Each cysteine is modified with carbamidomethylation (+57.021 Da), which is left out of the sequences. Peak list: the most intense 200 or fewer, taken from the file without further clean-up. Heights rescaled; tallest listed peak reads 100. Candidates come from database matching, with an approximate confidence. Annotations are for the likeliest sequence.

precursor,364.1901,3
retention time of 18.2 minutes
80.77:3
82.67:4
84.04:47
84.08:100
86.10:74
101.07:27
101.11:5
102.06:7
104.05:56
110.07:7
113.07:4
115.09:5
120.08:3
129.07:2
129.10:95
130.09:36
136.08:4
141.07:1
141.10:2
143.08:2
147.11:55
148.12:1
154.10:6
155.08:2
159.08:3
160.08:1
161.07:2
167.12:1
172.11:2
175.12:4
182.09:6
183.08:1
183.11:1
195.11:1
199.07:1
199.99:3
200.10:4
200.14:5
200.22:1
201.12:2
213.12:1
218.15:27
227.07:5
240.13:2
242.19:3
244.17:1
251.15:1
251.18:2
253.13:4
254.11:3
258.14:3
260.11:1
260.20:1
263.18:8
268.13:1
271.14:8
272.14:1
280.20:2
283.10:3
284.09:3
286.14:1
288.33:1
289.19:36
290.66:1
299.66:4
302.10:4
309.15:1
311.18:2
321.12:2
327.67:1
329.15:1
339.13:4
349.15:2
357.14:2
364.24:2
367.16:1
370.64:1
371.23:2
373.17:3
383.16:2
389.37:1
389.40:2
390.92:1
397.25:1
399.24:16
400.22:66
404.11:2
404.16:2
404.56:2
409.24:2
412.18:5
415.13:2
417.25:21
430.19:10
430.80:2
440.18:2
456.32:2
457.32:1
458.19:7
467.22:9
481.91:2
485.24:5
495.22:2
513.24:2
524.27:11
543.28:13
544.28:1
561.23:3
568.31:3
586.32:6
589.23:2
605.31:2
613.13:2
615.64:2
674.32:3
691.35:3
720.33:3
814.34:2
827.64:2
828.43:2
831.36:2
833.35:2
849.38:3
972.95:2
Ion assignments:
- 84.04: immonium E-H2O
- 84.08: immonium K-NH3
- 86.10: immonium L/I
- 101.07: immonium Q
- 101.11: immonium K
- 102.06: immonium E
- 104.05: immonium M
- 115.09: internal AA-CO
- 129.10: y1-H2O
- 130.09: y1-NH3
- 143.08: internal AA
- 147.11: y1
- 148.12: y1 M+1
- 172.11: internal QA-CO
- 200.10: internal QA
- 200.14: y2-H2O
- 201.12: y2-NH3
- 218.15: y2
- 240.13: internal KE-H2O
- 242.19: b2
- 258.14: internal KE
- 260.11: internal MQ
- 271.14: internal QAA
- 272.14: internal QAA M+1
- 284.09: internal EDG-H2O
- 289.19: y3
- 302.10: internal EDG
- 329.15: b6-NH3²⁺
- 371.23: b3
- 373.17: internal KED
- 399.24: y4-H2O
- 400.22: y4-NH3
- 417.25: y4
- 430.19: internal KEDG
- 543.28: b5
- 544.28: b5 M+1
- 605.31: y6
- 674.32: b6
- 720.33: y7
- 831.36: y8-H2O
- 849.38: y8
Matches: {"LKEDGMQAAK": "99%"}
Modified residues: none | Theoretical neutral mass: 1089.5488 Da | Share of listed intensity explained: 78% | Bond coverage: 8 of 9 | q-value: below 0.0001 | Protein: Putative trimeric G-protein alpha o subunit (A0A3Q0KCR4) | Order not shown by the fragments: L1-K2

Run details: The sample comes from Schistosoma mansoni. Conditions of this sample: material: esophageal fragment; time: adult, 45 days after mouse infection. Protease for the digest: trypsin.